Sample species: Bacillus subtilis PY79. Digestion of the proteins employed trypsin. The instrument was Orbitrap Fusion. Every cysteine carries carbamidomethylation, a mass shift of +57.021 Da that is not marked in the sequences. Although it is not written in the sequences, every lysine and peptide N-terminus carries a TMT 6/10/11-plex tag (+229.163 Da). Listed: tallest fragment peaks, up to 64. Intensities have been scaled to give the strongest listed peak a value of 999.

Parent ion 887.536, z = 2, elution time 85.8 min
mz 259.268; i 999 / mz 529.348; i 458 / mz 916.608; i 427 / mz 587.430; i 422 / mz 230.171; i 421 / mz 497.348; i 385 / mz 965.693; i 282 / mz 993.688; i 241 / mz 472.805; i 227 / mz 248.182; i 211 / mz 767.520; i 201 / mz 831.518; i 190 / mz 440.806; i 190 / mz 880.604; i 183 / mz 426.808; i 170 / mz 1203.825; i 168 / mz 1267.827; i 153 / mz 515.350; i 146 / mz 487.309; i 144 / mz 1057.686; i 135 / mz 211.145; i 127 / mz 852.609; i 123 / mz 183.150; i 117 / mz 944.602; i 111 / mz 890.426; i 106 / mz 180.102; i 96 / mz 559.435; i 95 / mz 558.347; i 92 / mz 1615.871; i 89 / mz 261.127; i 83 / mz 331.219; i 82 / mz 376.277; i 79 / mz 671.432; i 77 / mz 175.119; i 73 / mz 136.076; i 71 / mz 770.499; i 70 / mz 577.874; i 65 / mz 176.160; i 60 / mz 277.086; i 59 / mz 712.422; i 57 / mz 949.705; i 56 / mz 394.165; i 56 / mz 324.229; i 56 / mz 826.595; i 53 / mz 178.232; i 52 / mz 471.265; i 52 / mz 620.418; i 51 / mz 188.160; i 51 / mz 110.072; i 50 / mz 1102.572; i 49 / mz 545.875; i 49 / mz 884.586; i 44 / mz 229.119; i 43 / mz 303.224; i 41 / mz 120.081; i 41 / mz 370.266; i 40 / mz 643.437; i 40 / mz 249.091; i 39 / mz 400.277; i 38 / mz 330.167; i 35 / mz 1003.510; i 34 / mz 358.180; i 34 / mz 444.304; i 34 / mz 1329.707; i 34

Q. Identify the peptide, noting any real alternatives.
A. KPM(ox)IIPIIM(ox)EV (near certain)

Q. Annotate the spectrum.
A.
- y3, 394.165
- b1, 587.430
- b3, 831.518
- b4, 944.602
- b5, 1057.686
- b5++, 529.348
- b6++, 577.874
- b7, 1267.827
- y2-H2O, 229.119
- y3-CH4SO, 330.167
- b3-CH4SO, 767.520
- b4-CH4SO, 880.604
- b5-CH4SO, 993.688
- b7-CH4SO, 1203.825
- a1, 559.435
- a4, 916.608
- internal IIP, 324.229
- internal PM(ox)I, 358.180
- internal PM(ox)II, 471.265
- cleaved tag, 230.171